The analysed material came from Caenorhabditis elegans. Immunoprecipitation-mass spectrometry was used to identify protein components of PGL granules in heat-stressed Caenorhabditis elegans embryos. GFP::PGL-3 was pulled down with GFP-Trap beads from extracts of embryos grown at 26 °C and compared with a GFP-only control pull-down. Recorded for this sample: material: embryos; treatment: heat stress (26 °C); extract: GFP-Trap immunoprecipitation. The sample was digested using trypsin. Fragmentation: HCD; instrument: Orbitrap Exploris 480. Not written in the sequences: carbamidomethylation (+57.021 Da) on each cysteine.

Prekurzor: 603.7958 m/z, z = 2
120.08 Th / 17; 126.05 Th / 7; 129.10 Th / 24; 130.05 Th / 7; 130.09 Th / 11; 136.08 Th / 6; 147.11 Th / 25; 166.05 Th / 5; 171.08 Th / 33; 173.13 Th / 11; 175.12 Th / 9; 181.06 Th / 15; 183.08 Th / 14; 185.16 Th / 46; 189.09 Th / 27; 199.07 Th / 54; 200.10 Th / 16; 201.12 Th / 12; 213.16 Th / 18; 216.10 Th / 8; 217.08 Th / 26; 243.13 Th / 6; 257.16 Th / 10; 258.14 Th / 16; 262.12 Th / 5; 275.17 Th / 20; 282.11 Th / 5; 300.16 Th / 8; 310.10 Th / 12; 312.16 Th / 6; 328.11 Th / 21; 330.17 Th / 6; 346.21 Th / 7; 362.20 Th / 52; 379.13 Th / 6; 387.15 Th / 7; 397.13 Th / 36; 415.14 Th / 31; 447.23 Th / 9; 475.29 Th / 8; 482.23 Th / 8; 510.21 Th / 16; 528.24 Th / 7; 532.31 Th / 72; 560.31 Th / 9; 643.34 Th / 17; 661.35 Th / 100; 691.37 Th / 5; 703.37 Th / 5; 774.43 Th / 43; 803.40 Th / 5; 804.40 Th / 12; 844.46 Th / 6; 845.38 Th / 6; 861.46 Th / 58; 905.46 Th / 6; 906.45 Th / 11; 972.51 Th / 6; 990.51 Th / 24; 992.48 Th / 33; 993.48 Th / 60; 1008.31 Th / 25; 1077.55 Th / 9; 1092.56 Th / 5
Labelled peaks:
147.11,y1
275.17,y2
362.20,y3
475.29,y4
532.31,y5
661.35,y6
774.43,y7
861.46,y8
990.51,y9
217.08,b2
845.38,b8
129.10,y1-H2O
130.09,y1-NH3
257.16,y2-H2O
258.14,y2-NH3
643.34,y6-H2O
199.07,b2-H2O
328.11,b3-H2O
415.14,b4-H2O
189.09,a2
173.13,internal SL-CO
201.12,internal SL
216.10,internal SQ
243.13,internal LE
300.16,internal LEG
330.17,internal ESL
Plausible peptides:
* ESESLEGLSQK: 99%
Modifications: none; Molecular formula: C49H83N13O22; Calculated mass: 1205.5776 Da; Error: -0.4 ppm; Share of listed intensity explained: 58%; Cleavages seen: 9 of 10; Source protein: Histone-lysine N-methyltransferase met-2 (met-2, P34544); Residues the ladder does not order: E1-S2